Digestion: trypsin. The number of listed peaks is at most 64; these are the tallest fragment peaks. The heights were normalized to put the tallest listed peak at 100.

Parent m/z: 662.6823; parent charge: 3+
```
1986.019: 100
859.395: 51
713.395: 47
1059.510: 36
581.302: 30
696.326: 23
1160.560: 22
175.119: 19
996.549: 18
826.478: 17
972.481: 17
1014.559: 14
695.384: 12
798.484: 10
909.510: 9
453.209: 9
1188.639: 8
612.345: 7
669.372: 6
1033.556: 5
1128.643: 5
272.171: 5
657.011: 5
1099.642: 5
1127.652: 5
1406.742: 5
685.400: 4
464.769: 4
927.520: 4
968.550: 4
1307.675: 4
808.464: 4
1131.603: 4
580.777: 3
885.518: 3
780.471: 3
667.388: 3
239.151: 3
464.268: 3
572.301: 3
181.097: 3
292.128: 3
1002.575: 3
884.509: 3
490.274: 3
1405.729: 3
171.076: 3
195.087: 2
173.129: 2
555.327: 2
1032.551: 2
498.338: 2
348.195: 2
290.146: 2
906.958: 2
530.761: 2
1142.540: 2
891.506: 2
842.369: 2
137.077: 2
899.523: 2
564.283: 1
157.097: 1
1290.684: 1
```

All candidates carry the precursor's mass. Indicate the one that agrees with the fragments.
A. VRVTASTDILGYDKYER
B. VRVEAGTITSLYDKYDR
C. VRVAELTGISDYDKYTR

Which one? B, VRVEAGTITSLYDKYDR. Counting the matched b and y ions gives 1 for A, 19 for B and 5 for C.

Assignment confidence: very high, 98%
Ions assigned:
- y_1, 175.119
- b_2-NH3, 239.151
- y_2, 290.146
- b_7-H2O++, 348.195
- y_3, 453.209
- b_9++, 464.268
- b_5, 555.327
- y_4-NH3, 564.283
- y_9++, 580.777
- y_4, 581.302
- b_6, 612.345
- precursor-NH3+++, 657.011
- a_7, 685.400
- b_7-H2O, 695.384
- y_5, 696.326
- b_7, 713.395
- a_8, 798.484
- b_8-H2O, 808.464
- b_8, 826.478
- y_6-NH3, 842.369
- y_6, 859.395
- b_9-H2O, 909.510
- b_9, 927.520
- y_7, 972.481
- b_10-H2O, 996.549
- b_10, 1014.559
- y_8, 1059.510
- a_11, 1099.642
- b_11, 1127.652
- y_9-H2O, 1142.540
- y_9, 1160.560
- b_13, 1405.729
- precursor, 1986.019